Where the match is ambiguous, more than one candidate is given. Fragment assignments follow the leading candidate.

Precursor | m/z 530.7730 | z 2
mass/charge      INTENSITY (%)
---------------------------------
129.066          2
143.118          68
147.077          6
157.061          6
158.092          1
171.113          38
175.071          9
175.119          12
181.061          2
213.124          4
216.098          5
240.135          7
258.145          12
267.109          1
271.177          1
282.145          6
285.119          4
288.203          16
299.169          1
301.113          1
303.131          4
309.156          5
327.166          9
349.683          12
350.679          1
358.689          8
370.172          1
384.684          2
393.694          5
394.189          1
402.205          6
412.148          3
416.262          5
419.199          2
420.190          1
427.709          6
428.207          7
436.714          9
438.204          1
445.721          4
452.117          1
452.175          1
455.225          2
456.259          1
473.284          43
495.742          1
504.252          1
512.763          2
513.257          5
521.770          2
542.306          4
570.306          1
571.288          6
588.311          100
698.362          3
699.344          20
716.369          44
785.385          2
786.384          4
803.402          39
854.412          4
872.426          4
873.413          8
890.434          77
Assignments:
175.119: y_1 +R
288.203: y_2 +L
416.262: y_3 +Q
473.284: y_4 +G
588.311: y_5 +N[+0.9840]
716.369: y_6 +Q
358.689: y_6++
803.402: y_7 +S
402.205: y_7++
890.434: y_8 +S
445.721: y_8++
171.113: b_2 +GL
258.145: b_3 +S
158.092: y_1-NH3
271.177: y_2-NH3
456.259: y_4-NH3
571.288: y_5-NH3
699.344: y_6-NH3
785.385: y_7-H2O
393.694: y_7-NH3++
872.426: y_8-H2O
873.413: y_8-NH3
436.714: y_8-H2O++
240.135: b_3-H2O
327.166: b_4-H2O
455.225: b_5-H2O
143.118: a_2
521.770: parent-H2O++
147.077: SS-CO internal
157.061: SS-H2O internal
175.071: SS internal
216.098: SQ internal
285.119: SSQ-H2O internal
299.169: GQL internal
301.113: QN[+0.9840]G internal
303.131: SSQ internal
Proposed peptides:
  GLSSQN[+0.9840]GQLR (confidence 0.99)
Precursor mass error: +0.5 ppm
Share of listed intensity explained: 87%
Residues the ladder does not order: G1-L2

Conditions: This sample is of Homo sapiens origin. MS2 fragmentation method: HCD.